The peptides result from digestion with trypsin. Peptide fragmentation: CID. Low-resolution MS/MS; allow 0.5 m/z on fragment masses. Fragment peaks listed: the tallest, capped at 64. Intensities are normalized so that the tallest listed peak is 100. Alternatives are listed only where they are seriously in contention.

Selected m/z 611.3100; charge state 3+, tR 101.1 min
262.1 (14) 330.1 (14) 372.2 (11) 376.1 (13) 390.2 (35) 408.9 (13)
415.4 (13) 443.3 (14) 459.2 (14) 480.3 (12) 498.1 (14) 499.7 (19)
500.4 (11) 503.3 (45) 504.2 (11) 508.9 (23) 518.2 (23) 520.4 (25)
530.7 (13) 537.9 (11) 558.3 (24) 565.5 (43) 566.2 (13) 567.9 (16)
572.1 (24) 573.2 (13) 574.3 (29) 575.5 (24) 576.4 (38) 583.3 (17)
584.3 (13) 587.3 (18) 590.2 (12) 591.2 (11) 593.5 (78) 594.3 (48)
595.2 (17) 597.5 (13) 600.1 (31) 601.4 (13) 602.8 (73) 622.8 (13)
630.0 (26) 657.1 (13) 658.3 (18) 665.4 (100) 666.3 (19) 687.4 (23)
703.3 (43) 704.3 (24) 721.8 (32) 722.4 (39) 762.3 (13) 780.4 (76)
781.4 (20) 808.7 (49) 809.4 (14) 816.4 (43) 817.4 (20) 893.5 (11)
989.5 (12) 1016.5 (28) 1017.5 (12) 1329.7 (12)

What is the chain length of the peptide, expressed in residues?
16 residues.

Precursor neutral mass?
Take the m/z, subtract 1.00728, multiply what remains by 3, and you get 1830.908 Da.

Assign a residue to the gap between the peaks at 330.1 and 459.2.
The separation is 129.1, consistent with glutamate (E) at residue mass 129.0.

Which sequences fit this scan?
* SELELDESLLEALQDK: 99%

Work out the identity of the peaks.
665.4 b12 2+, 808.7 y14 2+, 503.3 y4, 703.3 y6, 565.5 b10 2+, 816.4 b7 or y7, 390.2 y3, 721.8 b13 2+, 574.3 y5, 1016.5 b9 or y9, 630.0 b11 2+, 704.3 y6 isotope, 508.9 y9 2+ or b9 2+, 687.4 b6 or y12 2+, 499.7 b9-H2O 2+ or y9-H2O 2+, 262.1 y2, 443.3 b8-H2O 2+, 459.2 b4, 330.1 b3, 408.9 y7 2+ or b7 2+, 1329.7 b12, 504.2 y4 isotope, 372.2 y3-H2O